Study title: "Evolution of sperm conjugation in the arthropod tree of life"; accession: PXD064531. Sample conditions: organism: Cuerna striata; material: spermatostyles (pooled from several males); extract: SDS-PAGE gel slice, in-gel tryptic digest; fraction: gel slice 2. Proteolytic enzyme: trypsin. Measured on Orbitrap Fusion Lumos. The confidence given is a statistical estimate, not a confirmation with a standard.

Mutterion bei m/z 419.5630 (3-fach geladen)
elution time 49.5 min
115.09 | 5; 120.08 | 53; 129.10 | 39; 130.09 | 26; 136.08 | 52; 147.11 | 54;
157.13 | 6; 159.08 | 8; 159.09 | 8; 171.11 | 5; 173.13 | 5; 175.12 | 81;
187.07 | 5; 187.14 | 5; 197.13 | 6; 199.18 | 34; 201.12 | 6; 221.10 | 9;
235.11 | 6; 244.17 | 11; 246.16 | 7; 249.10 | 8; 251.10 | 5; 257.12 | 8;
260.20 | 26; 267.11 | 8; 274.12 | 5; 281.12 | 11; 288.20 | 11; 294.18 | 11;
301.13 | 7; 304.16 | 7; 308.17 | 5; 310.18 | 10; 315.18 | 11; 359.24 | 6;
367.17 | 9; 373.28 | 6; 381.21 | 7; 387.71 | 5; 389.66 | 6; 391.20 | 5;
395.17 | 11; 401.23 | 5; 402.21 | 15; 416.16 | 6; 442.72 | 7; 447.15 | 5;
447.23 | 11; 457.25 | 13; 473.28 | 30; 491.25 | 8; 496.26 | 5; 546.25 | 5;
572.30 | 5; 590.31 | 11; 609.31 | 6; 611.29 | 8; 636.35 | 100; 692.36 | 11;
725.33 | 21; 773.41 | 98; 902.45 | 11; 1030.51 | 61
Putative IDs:
  IIGAEHYNIAR, probability 99%
Chemical formula: C56H89N17O16
Monoisotopic mass: 1255.6673 Da
Mass error: -0.1 ppm
Matched intensity: 50%
Bonds covered: 9 of 10
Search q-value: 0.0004
Protein match: ATP synthase subunit beta (g.22941, A0A1B6ENI6)
Measured neutral mass: 1255.667 Da
Residues whose order the peaks leave open: G3-A4
Fragment assignments: Y immonium 136.08; internal IG 171.11; y1 175.12; a2 199.18; y2 246.16; internal EH-18 249.10; internal EH 267.11; y3 359.24; internal YNI 391.20; internal GAEH 395.17; y7-18^2 442.72; y4 473.28; y10^2 572.30; y5 636.35; y6 773.41; y7 902.45; y9 1030.51